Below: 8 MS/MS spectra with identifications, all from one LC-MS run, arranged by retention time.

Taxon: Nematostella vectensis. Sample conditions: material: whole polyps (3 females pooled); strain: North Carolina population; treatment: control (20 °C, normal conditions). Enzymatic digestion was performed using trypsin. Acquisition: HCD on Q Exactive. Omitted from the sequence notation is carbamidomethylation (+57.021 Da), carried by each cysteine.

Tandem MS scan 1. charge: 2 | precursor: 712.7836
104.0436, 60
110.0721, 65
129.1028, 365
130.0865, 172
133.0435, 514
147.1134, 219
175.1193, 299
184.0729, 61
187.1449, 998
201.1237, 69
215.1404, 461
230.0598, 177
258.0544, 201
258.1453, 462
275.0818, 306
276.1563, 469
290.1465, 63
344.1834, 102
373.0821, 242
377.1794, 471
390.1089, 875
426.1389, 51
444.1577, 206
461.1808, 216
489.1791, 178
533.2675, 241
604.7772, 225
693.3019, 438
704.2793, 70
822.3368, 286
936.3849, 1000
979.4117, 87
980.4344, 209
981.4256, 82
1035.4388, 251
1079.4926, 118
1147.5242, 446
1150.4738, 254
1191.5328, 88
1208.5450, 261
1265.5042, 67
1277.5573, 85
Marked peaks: a1 at 133.0435, y1 at 175.1193, b2-NH3 at 258.0544, b2 at 275.0818, y2 at 290.1465, b3-NH3 at 373.0821, y3 at 377.1794, b3 at 390.1089, a4 at 461.1808, b4 at 489.1791, y5 at 533.2675, y6 at 693.3019, prec-NH3++ at 704.2793, y7 at 822.3368, y8 at 936.3849, y9 at 1035.4388, y10 at 1150.4738
Possible identities:
- CNDVNECGVSDR (confident, 99%)

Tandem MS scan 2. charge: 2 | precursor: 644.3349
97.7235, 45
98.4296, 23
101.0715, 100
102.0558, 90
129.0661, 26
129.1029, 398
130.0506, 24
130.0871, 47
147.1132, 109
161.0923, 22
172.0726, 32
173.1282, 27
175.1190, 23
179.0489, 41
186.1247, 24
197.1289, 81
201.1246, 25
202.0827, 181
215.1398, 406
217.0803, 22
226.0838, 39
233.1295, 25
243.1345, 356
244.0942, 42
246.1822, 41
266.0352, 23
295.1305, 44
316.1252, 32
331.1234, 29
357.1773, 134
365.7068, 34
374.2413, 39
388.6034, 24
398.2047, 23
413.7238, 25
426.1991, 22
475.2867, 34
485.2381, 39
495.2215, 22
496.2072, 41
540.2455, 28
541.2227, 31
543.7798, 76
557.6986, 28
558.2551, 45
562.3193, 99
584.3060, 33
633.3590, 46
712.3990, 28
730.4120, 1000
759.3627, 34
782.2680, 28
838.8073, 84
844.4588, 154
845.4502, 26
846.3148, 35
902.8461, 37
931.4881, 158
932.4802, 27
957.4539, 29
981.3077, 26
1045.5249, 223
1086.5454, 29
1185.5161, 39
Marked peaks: internal GA-CO at 101.0715, immonium E at 102.0558, internal GA at 129.0661, y1-H2O at 129.1029, y1-NH3 at 130.0871, y1 at 147.1132, internal NS at 202.0827, a2 at 215.1398, internal EN-H2O at 226.0838, b2 at 243.1345, internal EN at 244.0942, y2 at 246.1822, internal NSN at 316.1252, internal ENS at 331.1234, b3 at 357.1773, y8++ at 365.7068, y4 at 374.2413, y9-H2O++ at 413.7238, b4-H2O at 426.1991, y5 at 475.2867, internal PASTGA at 485.2381, b5-H2O at 540.2455, b5-NH3 at 541.2227, b5 at 558.2551, y6 at 562.3193, y7 at 633.3590, y8-H2O at 712.3990, y8 at 730.4120, y9 at 844.4588, y10 at 931.4881, y11 at 1045.5249
Possible identities:
- LENSNPASTGAVK (confident, 99%)

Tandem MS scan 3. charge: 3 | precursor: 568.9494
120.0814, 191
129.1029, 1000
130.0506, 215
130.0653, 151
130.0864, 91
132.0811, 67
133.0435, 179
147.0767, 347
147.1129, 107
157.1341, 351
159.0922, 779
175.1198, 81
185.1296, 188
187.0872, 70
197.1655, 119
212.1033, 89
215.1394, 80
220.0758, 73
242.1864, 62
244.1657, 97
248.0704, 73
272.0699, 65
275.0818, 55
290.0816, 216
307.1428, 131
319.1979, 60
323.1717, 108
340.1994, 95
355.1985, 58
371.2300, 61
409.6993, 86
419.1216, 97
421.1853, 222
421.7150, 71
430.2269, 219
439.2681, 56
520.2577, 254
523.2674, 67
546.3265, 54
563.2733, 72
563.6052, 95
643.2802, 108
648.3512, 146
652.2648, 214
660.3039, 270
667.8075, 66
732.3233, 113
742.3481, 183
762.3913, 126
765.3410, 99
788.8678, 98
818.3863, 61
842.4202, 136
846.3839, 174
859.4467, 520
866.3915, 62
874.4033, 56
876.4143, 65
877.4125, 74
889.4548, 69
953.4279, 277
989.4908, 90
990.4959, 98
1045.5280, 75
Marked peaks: y1-H2O at 129.1029, y1-NH3 at 130.0864, immonium C(cam) at 133.0435, y1 at 147.1129, immonium W at 159.0922, internal PN at 212.1033, b2 at 242.1864, internal EC-H2O at 272.0699, internal NC at 275.0818, internal EC at 290.0816, y2 at 307.1428, internal PNK at 340.1994, b3 at 371.2300, internal ECE at 419.1216, y3 at 421.1853, y7-NH3++ at 421.7150, y7++ at 430.2269, internal PNKV at 439.2681, y4 at 520.2577, y8++ at 523.2674, prec-NH3+++ at 563.2733, prec-NH3+++ 13C at 563.6052, b5-NH3 at 643.2802, y5 at 648.3512, b5 at 660.3039, y10++ at 667.8075, y11++ at 732.3233, y6 at 762.3913, y12++ at 788.8678, a6 at 818.3863, y7-NH3 at 842.4202, b6 at 846.3839, y7 at 859.4467, y8 at 1045.5280
Possible identities:
- KLECEWPNKVNCK (confident, 99%)

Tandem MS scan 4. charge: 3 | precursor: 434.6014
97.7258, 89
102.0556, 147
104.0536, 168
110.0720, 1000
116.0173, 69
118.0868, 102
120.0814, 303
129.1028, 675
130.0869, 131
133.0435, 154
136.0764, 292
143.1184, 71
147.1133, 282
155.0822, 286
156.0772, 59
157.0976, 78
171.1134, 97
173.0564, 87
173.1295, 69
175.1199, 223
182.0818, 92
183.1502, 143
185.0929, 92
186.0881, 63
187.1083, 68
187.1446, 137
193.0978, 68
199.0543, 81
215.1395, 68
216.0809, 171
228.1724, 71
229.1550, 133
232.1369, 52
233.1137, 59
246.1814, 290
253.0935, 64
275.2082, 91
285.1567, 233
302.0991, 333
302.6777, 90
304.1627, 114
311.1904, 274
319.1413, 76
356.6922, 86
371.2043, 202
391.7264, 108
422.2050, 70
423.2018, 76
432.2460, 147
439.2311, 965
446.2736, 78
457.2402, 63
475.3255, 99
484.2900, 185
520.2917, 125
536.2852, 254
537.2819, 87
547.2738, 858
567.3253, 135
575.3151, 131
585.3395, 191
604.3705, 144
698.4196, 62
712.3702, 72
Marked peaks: immonium E at 102.0556, y1-H2O at 129.1028, y1-NH3 at 130.0869, y1 at 147.1133, y2 at 275.2082, b3 at 371.2043, y4 at 475.3255, b4 at 484.2900, b5-H2O at 567.3253, b5 at 585.3395, y5 at 604.3705, b6 at 698.4196
Possible identities:
- RVDLTLETVKK (probable, 90%)

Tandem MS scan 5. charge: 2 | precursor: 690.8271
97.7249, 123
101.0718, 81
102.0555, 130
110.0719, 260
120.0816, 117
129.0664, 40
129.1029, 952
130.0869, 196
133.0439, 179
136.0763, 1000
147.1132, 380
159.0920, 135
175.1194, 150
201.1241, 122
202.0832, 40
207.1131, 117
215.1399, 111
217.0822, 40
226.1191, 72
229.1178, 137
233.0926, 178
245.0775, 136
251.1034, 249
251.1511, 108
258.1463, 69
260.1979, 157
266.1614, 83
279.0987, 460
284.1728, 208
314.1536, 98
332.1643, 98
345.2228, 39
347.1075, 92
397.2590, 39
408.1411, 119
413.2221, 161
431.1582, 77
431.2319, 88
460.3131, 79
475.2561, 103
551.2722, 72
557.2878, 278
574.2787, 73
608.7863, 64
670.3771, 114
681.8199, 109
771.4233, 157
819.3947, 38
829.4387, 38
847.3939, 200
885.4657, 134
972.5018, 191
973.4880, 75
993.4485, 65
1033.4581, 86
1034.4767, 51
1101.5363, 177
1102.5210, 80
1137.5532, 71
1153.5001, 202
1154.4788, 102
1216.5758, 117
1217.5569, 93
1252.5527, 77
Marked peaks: immonium E at 102.0555, y1-H2O at 129.1029, y1-NH3 at 130.0869, immonium C(cam) at 133.0439, y1 at 147.1132, immonium W at 159.0920, y2-H2O at 258.1463, prec-H2O++ at 681.8199, y6 at 819.3947, y8 at 993.4485, y9 at 1153.5001, y10 at 1252.5527
Possible identities:
- KVCSSDELWEK (probable, 90%)

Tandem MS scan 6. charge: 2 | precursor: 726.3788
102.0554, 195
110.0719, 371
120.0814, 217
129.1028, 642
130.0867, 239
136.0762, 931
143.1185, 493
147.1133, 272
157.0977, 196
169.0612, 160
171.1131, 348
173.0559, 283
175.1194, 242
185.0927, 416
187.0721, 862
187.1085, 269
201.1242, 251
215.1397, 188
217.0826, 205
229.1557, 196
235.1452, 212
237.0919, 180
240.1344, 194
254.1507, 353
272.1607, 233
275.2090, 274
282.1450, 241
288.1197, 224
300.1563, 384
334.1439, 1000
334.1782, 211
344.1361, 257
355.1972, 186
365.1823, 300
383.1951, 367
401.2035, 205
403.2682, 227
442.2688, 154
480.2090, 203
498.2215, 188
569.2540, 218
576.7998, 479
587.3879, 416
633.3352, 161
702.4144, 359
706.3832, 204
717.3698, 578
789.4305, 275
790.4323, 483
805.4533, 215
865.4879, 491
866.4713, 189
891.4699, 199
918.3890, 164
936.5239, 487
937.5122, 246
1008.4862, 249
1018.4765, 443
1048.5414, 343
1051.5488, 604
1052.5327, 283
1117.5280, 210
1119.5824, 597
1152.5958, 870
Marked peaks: a1 at 102.0554, y1-H2O at 129.1028, y1-NH3 at 130.0867, immonium Y at 136.0762, internal GI-CO at 143.1185, y1 at 147.1133, b2-H2O at 169.0612, internal GI at 171.1131, b2 at 187.0721, internal IT at 215.1397, internal TD at 217.0826, a3 at 272.1607, y2 at 275.2090, b3-H2O at 282.1450, internal TDA at 288.1197, b3 at 300.1563, b4-H2O at 383.1951, b4 at 401.2035, y3 at 403.2682, b5-H2O at 498.2215, b6-H2O at 569.2540, y10++ at 576.7998, y5 at 587.3879, y11++ at 633.3352, y6 at 702.4144, prec-H2O++ at 717.3698, y7 at 865.4879, b9-H2O at 918.3890, y8 at 936.5239, y9 at 1051.5488, y10 at 1152.5958
Possible identities:
- EGITDAYDAIQKK (confident, 99%)

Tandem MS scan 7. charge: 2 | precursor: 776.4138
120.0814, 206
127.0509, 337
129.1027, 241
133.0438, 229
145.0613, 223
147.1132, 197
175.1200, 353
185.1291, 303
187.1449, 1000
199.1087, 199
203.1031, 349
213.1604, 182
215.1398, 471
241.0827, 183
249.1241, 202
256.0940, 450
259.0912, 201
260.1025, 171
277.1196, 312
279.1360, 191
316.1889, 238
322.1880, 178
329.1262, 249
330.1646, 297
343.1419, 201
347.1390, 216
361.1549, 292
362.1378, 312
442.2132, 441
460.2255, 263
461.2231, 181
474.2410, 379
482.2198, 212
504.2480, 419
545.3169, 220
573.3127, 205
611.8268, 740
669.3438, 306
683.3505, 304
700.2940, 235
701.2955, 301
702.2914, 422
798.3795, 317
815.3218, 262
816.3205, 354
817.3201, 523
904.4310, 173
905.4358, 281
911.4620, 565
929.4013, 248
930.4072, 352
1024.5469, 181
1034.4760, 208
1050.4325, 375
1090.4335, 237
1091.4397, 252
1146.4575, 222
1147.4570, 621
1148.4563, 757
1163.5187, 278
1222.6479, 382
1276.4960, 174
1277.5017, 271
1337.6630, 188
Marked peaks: y1-H2O at 129.1027, y1 at 147.1132, a2 at 187.1449, b2 at 215.1398, b3 at 330.1646, y11++ at 611.8268, y12++ at 669.3438, y6 at 683.3505, y7 at 798.3795, y8 at 911.4620, y9 at 1024.5469, y11 at 1222.6479
Possible identities:
- TLDPTILDGHDNLK (confident, 99%)

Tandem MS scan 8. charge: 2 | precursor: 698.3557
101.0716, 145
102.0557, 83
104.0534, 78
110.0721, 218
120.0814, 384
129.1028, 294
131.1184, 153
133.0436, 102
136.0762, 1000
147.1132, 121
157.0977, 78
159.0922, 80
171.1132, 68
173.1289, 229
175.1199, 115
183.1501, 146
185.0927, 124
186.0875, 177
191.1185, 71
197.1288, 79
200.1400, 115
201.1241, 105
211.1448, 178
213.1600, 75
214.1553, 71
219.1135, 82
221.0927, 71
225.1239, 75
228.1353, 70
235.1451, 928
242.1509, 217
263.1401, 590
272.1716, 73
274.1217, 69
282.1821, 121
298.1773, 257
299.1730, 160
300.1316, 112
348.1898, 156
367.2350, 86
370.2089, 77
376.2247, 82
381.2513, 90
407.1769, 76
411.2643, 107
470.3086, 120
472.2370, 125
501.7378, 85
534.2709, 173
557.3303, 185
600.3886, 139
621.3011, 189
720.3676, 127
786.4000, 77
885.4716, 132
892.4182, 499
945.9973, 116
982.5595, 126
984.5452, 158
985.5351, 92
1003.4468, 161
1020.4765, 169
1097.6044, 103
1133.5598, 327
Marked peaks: immonium Q at 101.0716, y1-H2O at 129.1028, immonium Y at 136.0762, y1 at 147.1132, immonium W at 159.0922, internal QG at 186.0875, internal VL at 213.1600, internal LQ-CO at 214.1553, a2 at 235.1451, internal LQ at 242.1509, b2 at 263.1401, internal SW at 274.1217, internal LQG at 299.1730, y4 at 348.1898, b3 at 376.2247, y10-H2O++ at 501.7378, y5 at 534.2709, y6 at 621.3011, y7 at 720.3676, y9 at 892.4182, y10-NH3 at 1003.4468, y10 at 1020.4765, y11 at 1133.5598
Possible identities:
- YVLQGDVSWGSGK (confident, 99%)